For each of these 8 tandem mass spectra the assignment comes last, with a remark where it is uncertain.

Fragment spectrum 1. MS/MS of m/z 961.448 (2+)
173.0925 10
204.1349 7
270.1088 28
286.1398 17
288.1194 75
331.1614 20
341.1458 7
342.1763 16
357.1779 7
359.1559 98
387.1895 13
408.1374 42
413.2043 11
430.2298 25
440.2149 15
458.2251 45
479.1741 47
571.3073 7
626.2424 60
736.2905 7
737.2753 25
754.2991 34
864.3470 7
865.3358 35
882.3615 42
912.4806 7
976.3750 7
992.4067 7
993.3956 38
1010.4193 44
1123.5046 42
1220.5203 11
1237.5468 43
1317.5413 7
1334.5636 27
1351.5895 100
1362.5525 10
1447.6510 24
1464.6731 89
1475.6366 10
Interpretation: GIAITDNM(+15.99)LC(+57.02)SGWPTGGR (20%); alternatively C(+57.02)VVDVTRRNQC(+57.02)QAC(+57.02)R (15%)
Fragment ions under the best match:
y11: 1237.5468
y12: 1351.5895
b6: 571.3073
y11-NH3: 1220.5203
y12-NH3: 1334.5636

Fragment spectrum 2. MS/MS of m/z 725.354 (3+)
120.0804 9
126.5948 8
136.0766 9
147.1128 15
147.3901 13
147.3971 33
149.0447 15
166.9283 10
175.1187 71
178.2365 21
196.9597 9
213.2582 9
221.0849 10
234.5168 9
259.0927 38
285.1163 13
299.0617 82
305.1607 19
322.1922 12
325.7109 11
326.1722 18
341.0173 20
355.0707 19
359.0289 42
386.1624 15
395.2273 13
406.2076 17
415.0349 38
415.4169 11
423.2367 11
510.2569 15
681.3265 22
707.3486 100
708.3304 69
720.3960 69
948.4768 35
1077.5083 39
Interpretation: none found

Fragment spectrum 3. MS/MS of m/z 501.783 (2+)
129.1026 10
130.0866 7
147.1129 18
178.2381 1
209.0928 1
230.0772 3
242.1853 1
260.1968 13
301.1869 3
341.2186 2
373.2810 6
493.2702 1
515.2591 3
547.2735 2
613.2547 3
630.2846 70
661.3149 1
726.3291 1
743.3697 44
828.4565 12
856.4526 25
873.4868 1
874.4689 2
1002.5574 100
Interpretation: RDTAADILK (90%)
Mods: none; Chemical formula: C42H75N13O15
Fragment ions:
y1: 147.1129
y2: 260.1968
y3: 373.2810
b5: 515.2591
b6: 630.2846
b7: 743.3697
b8: 856.4526
y1-H2O: 129.1026
y1-NH3: 130.0866
y2-H2O: 242.1853
b6-NH3: 613.2547
a8: 828.4565
precursor-NH3²⁺: 493.2702
precursor: 1002.5574

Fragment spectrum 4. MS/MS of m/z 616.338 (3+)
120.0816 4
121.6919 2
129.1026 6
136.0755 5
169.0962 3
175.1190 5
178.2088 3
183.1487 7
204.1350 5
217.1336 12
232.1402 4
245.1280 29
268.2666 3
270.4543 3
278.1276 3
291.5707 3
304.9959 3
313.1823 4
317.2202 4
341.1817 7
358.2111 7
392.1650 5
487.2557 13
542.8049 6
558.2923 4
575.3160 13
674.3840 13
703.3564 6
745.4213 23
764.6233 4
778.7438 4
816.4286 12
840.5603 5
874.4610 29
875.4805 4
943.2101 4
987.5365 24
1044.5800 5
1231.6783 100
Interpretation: unknown

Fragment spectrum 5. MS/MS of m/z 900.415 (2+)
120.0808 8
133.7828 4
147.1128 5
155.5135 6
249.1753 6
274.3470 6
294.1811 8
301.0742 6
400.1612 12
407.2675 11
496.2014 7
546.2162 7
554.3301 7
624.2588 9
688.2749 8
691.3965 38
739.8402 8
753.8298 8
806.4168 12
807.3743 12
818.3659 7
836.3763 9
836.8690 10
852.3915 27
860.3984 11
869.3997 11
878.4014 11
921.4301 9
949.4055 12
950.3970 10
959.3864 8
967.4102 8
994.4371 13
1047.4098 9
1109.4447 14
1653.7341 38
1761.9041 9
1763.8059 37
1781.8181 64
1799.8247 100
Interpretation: not identified

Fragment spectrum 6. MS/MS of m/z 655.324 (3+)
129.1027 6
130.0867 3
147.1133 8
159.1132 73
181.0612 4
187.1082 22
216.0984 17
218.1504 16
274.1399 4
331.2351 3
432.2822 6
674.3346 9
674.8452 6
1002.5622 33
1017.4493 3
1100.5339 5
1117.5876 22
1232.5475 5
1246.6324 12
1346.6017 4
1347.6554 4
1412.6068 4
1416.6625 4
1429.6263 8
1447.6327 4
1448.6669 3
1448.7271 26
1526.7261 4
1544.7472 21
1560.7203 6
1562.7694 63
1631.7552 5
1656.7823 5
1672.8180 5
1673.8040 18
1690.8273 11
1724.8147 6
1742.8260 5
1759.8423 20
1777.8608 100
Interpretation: none found

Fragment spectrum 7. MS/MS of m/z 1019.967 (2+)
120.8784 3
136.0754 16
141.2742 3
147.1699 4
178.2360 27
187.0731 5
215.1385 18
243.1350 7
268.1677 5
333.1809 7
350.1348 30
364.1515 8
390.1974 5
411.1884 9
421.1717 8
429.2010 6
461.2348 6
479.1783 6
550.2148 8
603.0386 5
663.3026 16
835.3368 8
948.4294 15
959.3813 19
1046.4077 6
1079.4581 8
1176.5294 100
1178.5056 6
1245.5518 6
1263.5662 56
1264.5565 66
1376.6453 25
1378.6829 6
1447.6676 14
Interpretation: unidentified

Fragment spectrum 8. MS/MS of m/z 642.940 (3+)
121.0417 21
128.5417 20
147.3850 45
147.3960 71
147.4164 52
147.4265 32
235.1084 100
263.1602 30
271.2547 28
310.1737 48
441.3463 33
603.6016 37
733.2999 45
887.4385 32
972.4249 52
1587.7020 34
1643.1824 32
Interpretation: no confident match

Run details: The study's record names Spodoptera frugiperda and Trichoplusia ni. Protease: trypsin. The software merged each recognised isotope cluster into one peak at charge 1.